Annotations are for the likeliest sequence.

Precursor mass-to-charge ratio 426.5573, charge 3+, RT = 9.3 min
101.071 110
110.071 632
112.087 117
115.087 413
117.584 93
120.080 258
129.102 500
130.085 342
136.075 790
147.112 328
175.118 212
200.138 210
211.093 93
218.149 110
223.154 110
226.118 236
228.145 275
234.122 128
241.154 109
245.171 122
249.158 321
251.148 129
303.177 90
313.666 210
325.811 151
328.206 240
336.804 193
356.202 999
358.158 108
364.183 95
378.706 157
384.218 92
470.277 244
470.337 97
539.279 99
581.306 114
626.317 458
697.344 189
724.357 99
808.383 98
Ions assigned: imm Q 101.071 | imm R-NH3 112.087 | y1-H2O+ 129.102 | y1-NH3+ 130.085 | imm Y 136.075 | y1+ 147.112 | y2-H2O+ 200.138 | y2+ 218.149 | int QP 226.118 | b2+ 228.145 | y6++ 313.666 | a3+ 328.206 | b3+ 356.202 | b5+ 581.306 | y6+ 626.317 | y7+ 697.344 | y8-NH3+ 808.383
Top candidate: RAQPQAGSYTAK
ID confidence: 0.99
Alternatives: none close
Elemental formula: C54H88N18O18 | Cleavages seen: 6 of 11 | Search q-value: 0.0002 | Source protein: Histidine biosynthesis bifunctional protein HisIE (hisI, A0A0K2G8U1) | Position in protein: 137-148 | Organism: Nitrospira moscoviensis | Neutral mass: 1276.650 Da

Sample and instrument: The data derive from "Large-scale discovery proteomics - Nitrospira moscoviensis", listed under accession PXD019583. The biological source of the sample is Nitrospira moscoviensis. Experimental condition: run type: fraction series; strain: M-1; genome: NZ_CP011801.1; material: cells; medium: NOB mineral salts medium with nitrite; setting: membrane bioreactor, steady state; extract: soluble protein fraction, high pH reversed-phase fractionated; fraction: high pH fraction 2. The enzyme used for digestion was trypsin. Instrument for these spectra: Q Exactive.